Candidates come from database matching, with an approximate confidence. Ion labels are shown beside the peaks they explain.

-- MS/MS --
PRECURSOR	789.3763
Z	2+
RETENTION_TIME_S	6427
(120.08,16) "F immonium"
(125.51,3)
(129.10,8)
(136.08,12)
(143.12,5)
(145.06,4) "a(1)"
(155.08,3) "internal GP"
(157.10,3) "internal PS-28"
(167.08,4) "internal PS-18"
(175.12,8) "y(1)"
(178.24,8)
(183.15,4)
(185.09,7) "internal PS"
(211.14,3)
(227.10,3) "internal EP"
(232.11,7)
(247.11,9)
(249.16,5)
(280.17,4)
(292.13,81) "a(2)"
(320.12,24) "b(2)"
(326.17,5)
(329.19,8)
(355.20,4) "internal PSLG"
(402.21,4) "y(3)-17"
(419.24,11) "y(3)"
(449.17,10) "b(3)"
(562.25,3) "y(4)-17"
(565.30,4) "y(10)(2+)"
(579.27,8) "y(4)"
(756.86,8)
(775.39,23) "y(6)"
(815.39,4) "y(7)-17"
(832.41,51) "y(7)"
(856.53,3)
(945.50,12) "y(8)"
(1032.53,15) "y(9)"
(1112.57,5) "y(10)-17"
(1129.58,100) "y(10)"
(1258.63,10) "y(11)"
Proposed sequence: [+57.0215]-DFEPSLGPVC[+57.0215]PFR
Estimated probability: 70%
Runners-up: other - 30%
Neutral mass: 1576.738 Da

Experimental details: Organism of origin: Homo sapiens. The peptides come from proteins digested with trypsin. Fragment spectra were generated by HCD and measured on Orbitrap Fusion Lumos.